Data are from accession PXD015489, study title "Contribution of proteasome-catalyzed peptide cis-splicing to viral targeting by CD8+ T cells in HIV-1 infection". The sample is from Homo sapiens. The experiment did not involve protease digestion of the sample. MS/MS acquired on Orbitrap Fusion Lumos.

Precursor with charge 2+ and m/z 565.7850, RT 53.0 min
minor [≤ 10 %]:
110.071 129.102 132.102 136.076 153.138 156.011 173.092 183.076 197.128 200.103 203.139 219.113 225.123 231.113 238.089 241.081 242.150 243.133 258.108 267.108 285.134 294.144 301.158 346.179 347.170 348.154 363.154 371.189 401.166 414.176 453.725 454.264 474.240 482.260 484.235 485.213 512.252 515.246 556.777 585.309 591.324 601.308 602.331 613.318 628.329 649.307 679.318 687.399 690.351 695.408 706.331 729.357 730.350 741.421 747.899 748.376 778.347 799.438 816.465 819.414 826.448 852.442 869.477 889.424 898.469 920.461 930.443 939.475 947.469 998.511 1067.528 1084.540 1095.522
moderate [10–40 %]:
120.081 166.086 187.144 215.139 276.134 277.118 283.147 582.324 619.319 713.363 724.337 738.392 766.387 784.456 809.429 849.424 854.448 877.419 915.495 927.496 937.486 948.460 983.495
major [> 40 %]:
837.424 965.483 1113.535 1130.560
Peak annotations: 166.09 = y1, 294.14 = y2, 512.25 = y4, 649.31 = y5, 778.35 = y6, 453.73 = y7^2+, 225.12 = b2, 482.26 = b4, 619.32 = b5, 766.39 = b6, 837.42 = b7, 965.48 = b8, 276.13 = y2-18, 277.12 = y2-17, 347.17 = y3-18, 348.15 = y3-17, 889.42 = y7-17, 601.31 = b5-18, 301.16 = b5-18^2+, 748.38 = b6-18, 819.41 = b7-18, 947.47 = b8-18, 948.46 = b8-17, 474.24 = b8-18^2+, 197.13 = a2, 454.26 = a4, 591.32 = a5, 738.39 = a6, 809.43 = a7, 937.49 = a8, 556.78 = precursor-18^2+, 1130.56 = precursor, 414.18 = internal EHF, 485.21 = internal EHFA, 110.07 = imm H, 120.08 = imm F
Assignment: [Gln->pyro-Glu]-QLKEHFAQF (prob. 0.99)
Formula: C54H75N13O14
Calculated monoisotopic mass: 1129.5556 Da
Precursor mass error: -0.2 ppm
Explained intensity: 50%
Backbone bonds with an ion: 7 of 8
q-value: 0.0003
Taxon: Homo sapiens
Observed mass: 1129.555 Da
Residues whose order the peaks leave open: Q1-L2